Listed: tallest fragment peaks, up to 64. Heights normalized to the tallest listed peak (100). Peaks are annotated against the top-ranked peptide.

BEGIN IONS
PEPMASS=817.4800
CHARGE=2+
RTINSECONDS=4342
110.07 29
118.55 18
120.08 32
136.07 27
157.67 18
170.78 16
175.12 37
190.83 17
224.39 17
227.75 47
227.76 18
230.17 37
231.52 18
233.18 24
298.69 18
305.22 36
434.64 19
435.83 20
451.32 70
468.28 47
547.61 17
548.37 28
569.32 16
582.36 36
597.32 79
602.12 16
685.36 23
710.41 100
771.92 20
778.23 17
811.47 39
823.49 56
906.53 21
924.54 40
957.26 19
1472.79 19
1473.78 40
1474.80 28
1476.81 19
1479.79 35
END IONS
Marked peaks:
451.32  y1 +K[+304.2071]
582.36  y2 +M
811.47  y4 +TQ
468.28  b1 +[+304.2071]-Y
597.32  b2 +E
710.41  b3 +L
823.49  b4 +L
924.54  b5 +T
906.53  b5-H2O
136.07  Y immonium
305.22  whole tag
Top hit: [+304.2071]-YELLTQMK[+304.2071]
Chance of being right: 0.99
Other possibilities: -
Modifications: a TMTpro tag on the N-terminus and a TMTpro tag on K8 | Monoisotopic mass: 1632.9406 Da | Precursor mass error: +3.0 ppm | Matched intensity: 45% | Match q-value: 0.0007 | Residues the ladder does not order: none

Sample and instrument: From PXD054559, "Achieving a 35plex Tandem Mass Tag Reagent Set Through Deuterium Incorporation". The sample was sourced from Homo sapiens. Conditions of this sample: material: cells. The proteins had been digested by trypsin. Fragmented using HCD.